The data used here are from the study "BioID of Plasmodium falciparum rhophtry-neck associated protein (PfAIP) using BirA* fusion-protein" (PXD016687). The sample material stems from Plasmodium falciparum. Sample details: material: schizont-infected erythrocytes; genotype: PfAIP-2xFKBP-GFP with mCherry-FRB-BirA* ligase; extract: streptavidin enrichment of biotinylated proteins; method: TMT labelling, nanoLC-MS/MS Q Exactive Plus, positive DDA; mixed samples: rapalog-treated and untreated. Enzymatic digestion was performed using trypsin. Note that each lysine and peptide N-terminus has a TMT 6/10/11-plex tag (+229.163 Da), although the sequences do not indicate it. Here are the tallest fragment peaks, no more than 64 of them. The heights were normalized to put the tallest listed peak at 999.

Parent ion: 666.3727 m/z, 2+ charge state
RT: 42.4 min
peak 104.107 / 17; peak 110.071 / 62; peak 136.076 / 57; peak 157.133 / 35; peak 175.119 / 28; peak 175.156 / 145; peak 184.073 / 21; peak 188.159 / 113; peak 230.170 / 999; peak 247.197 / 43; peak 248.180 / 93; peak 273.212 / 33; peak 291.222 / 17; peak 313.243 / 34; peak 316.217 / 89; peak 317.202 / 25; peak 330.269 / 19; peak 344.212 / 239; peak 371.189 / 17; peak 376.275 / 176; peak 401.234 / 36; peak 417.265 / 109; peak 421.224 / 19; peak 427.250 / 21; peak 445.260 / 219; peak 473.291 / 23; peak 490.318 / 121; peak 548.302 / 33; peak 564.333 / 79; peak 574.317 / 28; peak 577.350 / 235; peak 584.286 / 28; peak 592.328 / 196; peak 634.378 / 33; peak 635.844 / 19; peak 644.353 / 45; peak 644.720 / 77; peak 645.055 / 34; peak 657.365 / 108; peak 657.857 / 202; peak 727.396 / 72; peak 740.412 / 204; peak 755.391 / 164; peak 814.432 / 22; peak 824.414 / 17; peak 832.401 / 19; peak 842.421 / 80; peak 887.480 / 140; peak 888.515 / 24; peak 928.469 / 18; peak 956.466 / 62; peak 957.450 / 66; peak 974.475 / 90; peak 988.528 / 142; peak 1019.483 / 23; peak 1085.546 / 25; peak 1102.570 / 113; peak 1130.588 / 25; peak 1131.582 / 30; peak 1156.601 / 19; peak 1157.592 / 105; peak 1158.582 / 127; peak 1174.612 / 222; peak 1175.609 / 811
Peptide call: NTFYSNK, 0.99
Modified residues: only the fixed ones | Precursor mass error: +1.6 ppm | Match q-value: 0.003 | Observed mass: 1330.731 Da | Termini: one end was not made by the enzyme | Stretches of unproven order: none
Annotated peaks:
peak 104.107 / 17 "none"; peak 110.071 / 62 "none"; peak 136.076 / 57 "imm. Y"; peak 157.133 / 35 "none"; peak 175.119 / 28 "none"; peak 175.156 / 145 "none"; peak 184.073 / 21 "none"; peak 188.159 / 113 "none"; peak 230.170 / 999 "tag ion"; peak 247.197 / 43 "none"; peak 248.180 / 93 "none"; peak 273.212 / 33 "none"; peak 291.222 / 17 "none"; peak 313.243 / 34 "none"; peak 316.217 / 89 "a1"; peak 317.202 / 25 "none"; peak 330.269 / 19 "none"; peak 344.212 / 239 "b1"; peak 371.189 / 17 "none"; peak 376.275 / 176 "y1"; peak 401.234 / 36 "none"; peak 417.265 / 109 "a2"; peak 421.224 / 19 "none"; peak 427.250 / 21 "b2-H2O"; peak 445.260 / 219 "b2"; peak 473.291 / 23 "y2-NH3"; peak 490.318 / 121 "y2"; peak 548.302 / 33 "none"; peak 564.333 / 79 "a3"; peak 574.317 / 28 "b3-H2O"; peak 577.350 / 235 "y3"; peak 584.286 / 28 "none"; peak 592.328 / 196 "b3"; peak 634.378 / 33 "none"; peak 635.844 / 19 "none"; peak 644.353 / 45 "none"; peak 644.720 / 77 "none"; peak 645.055 / 34 "none"; peak 657.365 / 108 "precursor-H2O^2"; peak 657.857 / 202 "precursor-NH3^2"; peak 727.396 / 72 "a4"; peak 740.412 / 204 "y4"; peak 755.391 / 164 "b4"; peak 814.432 / 22 "a5"; peak 824.414 / 17 "b5-H2O"; peak 832.401 / 19 "none"; peak 842.421 / 80 "b5"; peak 887.480 / 140 "y5"; peak 888.515 / 24 "none"; peak 928.469 / 18 "a6"; peak 956.466 / 62 "b6"; peak 957.450 / 66 "none"; peak 974.475 / 90 "none"; peak 988.528 / 142 "y6"; peak 1019.483 / 23 "none"; peak 1085.546 / 25 "none"; peak 1102.570 / 113 "none"; peak 1130.588 / 25 "none"; peak 1131.582 / 30 "none"; peak 1156.601 / 19 "none"; peak 1157.592 / 105 "none"; peak 1158.582 / 127 "none"; peak 1174.612 / 222 "none"; peak 1175.609 / 811 "none"